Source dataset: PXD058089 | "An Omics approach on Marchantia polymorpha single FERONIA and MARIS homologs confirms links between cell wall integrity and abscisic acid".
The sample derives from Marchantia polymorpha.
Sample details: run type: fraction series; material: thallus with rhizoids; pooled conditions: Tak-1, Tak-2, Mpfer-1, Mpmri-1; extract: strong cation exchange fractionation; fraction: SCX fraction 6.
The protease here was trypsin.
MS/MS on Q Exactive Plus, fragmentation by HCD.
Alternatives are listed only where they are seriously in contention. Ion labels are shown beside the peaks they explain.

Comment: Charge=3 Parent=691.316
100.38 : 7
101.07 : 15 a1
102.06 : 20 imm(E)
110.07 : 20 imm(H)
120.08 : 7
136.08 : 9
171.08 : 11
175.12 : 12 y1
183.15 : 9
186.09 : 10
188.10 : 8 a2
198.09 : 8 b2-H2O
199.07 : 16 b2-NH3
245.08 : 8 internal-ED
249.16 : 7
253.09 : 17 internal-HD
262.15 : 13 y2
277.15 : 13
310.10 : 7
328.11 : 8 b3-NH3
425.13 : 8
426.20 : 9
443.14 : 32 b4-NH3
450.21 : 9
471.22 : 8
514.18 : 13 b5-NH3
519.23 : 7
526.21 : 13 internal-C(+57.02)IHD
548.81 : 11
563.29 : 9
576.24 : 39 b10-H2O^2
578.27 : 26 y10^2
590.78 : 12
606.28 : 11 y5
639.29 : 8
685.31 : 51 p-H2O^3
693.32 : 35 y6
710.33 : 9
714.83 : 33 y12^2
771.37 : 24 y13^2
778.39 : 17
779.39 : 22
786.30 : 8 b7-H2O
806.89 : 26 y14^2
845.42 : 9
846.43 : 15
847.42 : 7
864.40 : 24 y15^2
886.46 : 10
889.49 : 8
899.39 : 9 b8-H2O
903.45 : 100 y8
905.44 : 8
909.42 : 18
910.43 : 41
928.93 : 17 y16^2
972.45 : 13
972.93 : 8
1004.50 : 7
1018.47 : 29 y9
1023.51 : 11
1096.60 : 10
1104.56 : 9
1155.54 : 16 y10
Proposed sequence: QSEDALC(+57.02)IHDPLSSQESR (very strong, 99%)
Modifications: carbamidomethylation on C7
Molecular formula: C83H134N26O34S
Calculated monoisotopic mass: 2070.9276 Da
Matched intensity: 63%
Cleavages seen: 12 of 17
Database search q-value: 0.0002
Precursor neutral mass: 2070.926 Da